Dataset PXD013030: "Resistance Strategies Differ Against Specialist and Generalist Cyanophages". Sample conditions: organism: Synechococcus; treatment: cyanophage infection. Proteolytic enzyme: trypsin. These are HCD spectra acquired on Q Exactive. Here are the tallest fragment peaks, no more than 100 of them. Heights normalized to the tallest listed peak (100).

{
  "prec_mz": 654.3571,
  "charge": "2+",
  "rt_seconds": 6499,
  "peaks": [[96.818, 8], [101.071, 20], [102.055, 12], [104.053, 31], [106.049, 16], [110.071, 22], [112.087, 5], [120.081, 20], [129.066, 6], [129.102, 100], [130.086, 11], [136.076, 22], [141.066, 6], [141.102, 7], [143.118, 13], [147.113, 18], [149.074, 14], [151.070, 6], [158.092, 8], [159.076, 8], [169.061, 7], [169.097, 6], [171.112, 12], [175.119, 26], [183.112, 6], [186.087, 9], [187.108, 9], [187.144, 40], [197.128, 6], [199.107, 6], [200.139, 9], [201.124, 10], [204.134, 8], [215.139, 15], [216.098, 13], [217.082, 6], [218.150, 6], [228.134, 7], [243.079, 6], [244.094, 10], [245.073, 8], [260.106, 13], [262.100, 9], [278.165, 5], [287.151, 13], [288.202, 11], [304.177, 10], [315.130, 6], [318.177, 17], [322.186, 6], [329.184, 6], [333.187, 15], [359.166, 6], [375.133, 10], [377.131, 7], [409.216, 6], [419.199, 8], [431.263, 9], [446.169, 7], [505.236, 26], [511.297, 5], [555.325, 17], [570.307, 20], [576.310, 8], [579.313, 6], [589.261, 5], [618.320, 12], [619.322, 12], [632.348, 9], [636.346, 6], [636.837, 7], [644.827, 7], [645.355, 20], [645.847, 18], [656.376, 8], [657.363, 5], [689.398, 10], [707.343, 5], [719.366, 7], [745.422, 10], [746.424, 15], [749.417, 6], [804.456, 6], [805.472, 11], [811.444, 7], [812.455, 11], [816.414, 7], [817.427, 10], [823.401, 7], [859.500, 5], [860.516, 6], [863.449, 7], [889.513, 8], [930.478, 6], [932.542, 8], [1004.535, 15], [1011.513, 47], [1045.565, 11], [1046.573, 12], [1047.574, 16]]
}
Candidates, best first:
  FRDTVLSLGGSR: 0.99
Mods: none; Formula: C56H94N18O18; Calculated monoisotopic mass: 1306.6993 Da; Backbone bonds with an ion: 6 of 11; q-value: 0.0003; Observed mass: 1306.700 Da; Order taken from the database: F1-R2, T4-V5, S7-G10
Peak labels: imm. R-NH3 at 112.087; imm. F at 120.081; y1-NH3 at 158.092; y1 at 175.119; b2-NH3 at 287.151; b2 at 304.177; y4-NH3 at 359.166; b3 at 419.199; y6 at 576.310; b5 at 619.322; prec-H2O++ at 645.355; prec-NH3++ at 645.847; y7 at 689.398; y9 at 889.513; y10 at 1004.535; b10 at 1046.573